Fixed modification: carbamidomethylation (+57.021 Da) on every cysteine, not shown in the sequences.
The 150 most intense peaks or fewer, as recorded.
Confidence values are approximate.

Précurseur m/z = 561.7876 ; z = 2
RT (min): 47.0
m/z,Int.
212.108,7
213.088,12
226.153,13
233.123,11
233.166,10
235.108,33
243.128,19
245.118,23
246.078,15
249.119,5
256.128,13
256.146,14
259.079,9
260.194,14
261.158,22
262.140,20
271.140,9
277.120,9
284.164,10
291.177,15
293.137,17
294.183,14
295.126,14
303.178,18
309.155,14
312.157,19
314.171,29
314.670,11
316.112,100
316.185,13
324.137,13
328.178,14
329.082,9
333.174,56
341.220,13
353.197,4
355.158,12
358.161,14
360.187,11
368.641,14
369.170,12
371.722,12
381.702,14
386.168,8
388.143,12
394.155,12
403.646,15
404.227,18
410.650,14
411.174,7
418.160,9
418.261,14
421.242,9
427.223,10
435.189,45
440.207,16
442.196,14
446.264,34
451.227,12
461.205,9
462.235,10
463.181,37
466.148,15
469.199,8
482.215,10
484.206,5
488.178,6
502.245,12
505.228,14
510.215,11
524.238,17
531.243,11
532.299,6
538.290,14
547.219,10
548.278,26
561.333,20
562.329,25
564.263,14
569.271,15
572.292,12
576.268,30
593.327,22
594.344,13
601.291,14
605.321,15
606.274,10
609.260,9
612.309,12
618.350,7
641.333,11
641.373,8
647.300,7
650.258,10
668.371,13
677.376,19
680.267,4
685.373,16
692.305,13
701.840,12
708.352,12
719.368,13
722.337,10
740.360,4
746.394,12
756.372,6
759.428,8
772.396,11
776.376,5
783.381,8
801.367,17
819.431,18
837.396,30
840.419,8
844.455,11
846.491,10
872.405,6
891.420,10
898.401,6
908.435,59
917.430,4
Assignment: TLAEDFLADK
Estimated probability: 99%
Molecular formula: C50H79N11O18
Theoretical neutral mass: 1121.5605 Da
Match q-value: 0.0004
From protein: Protein disulfide isomerase-like 1-3 (PDIL1-3, Q8VX13)
Taxon: Arabidopsis thaliana
Precursor neutral mass: 1121.561 Da
Order not shown by the fragments: T1-L2, D9-K10
Annotated peaks: y2-NH3 = 245.12, y2 = 262.14, y3 = 333.17, y4 = 446.26, y5 = 593.33, y6 = 708.35, b7-H2O = 772.40, y7 = 837.40, y8-NH3 = 891.42, y8 = 908.44

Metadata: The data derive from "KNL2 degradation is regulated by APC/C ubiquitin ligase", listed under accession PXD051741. Species: Arabidopsis thaliana. Sample details: extract: IgG bead affinity purification, in-gel tryptic digest. Protease: trypsin. MS/MS acquired on maXis.